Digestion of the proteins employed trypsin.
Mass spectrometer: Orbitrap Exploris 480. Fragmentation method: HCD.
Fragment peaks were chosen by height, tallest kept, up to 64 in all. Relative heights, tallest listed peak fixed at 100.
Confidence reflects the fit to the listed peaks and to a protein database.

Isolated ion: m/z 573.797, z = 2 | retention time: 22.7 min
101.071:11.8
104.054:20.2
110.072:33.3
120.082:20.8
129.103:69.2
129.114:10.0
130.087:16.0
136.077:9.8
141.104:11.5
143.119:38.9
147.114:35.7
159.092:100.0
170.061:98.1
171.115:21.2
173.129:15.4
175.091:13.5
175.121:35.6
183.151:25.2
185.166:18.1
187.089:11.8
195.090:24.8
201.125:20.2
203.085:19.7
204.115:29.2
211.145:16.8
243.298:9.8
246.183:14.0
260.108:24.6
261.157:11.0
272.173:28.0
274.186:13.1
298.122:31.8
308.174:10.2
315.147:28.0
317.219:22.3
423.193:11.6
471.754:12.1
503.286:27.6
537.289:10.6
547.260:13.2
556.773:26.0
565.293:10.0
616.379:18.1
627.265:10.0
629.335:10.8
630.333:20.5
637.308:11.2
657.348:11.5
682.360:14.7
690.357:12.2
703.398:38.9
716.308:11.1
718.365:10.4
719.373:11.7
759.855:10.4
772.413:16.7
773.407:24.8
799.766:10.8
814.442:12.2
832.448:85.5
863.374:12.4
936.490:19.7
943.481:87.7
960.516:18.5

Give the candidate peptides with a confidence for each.
WQESLGEAVK (confidence 99%)

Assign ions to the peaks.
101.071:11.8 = Q immonium
104.054:20.2 = ?
110.072:33.3 = ?
120.082:20.8 = ?
129.103:69.2 = y1-H2O
129.114:10.0 = ?
130.087:16.0 = y1-NH3
136.077:9.8 = ?
141.104:11.5 = ?
143.119:38.9 = ?
147.114:35.7 = y1
159.092:100.0 = W immonium
170.061:98.1 = ?
171.115:21.2 = ?
173.129:15.4 = ?
175.091:13.5 = ?
175.121:35.6 = ?
183.151:25.2 = ?
185.166:18.1 = ?
187.089:11.8 = ?
195.090:24.8 = ?
201.125:20.2 = ?
203.085:19.7 = ?
204.115:29.2 = ?
211.145:16.8 = ?
243.298:9.8 = ?
246.183:14.0 = y2
260.108:24.6 = ?
261.157:11.0 = ?
272.173:28.0 = ?
274.186:13.1 = ?
298.122:31.8 = b2-NH3
308.174:10.2 = ?
315.147:28.0 = b2
317.219:22.3 = y3
423.193:11.6 = ?
471.754:12.1 = y9-H2O^2+
503.286:27.6 = y5
537.289:10.6 = ?
547.260:13.2 = ?
556.773:26.0 = ?
565.293:10.0 = p-NH3^2+
616.379:18.1 = y6
627.265:10.0 = ?
629.335:10.8 = ?
630.333:20.5 = ?
637.308:11.2 = ?
657.348:11.5 = ?
682.360:14.7 = ?
690.357:12.2 = ?
703.398:38.9 = y7
716.308:11.1 = ?
718.365:10.4 = ?
719.373:11.7 = ?
759.855:10.4 = ?
772.413:16.7 = ?
773.407:24.8 = ?
799.766:10.8 = ?
814.442:12.2 = y8-H2O
832.448:85.5 = y8
863.374:12.4 = ?
936.490:19.7 = ?
943.481:87.7 = y9-NH3
960.516:18.5 = y9

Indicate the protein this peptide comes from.
Carboxymuconolactone decarboxylase family protein (C3Y92_16975, A0A4P6HQ56, Solidesulfovibrio carbinolicus), residues 5 to 14.